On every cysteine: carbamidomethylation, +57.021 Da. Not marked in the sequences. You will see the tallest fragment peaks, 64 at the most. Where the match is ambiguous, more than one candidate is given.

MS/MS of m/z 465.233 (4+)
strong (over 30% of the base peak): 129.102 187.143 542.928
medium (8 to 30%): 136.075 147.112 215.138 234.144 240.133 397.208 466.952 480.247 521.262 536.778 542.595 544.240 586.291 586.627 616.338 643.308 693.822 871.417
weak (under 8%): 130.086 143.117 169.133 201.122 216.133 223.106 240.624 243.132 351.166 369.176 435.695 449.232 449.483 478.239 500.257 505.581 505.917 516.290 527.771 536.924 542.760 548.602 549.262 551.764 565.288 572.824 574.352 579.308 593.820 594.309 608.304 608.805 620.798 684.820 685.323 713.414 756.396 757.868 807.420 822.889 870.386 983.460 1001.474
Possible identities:
- TLEKEEEKDLVM(ox)YSK | 99%
Monoisotopic mass: 1856.9077 Da | Explained intensity: 62% | Bond coverage: 12 of 14 | Species: Homo sapiens
Matched peaks: 129.102 = y1-H2O+, 130.086 = y1-NH3+, 136.075 = Imm-Y, 147.112 = y1+, 187.143 = a2+, 215.138 = b2+, 216.133 = y2-H2O+, 234.144 = y2+, 243.132 = internal-LE, 397.208 = y3+, 449.232 = precursor-CH4SO++++, 449.483 = precursor-CH4SO++++ isotope, 500.257 = y8++, 505.581 = y12+++, 505.917 = y12+++ isotope, 542.760 = b9-H2O++, 544.240 = y4+, 548.602 = y13+++, 551.764 = b9++, 579.308 = y5-CH4SO+, 586.291 = y14+++, 586.627 = y14+++ isotope, 608.304 = b10++, 608.805 = b10++ isotope, 643.308 = y5+, 684.820 = y11-H2O++, 685.323 = y11-H2O++ isotope, 693.822 = y11++, 756.396 = y6+, 757.868 = y12++, 807.420 = y7-CH4SO+, 871.417 = y7+

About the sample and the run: Derived from Homo sapiens. The digestion used trypsin. These are HCD spectra.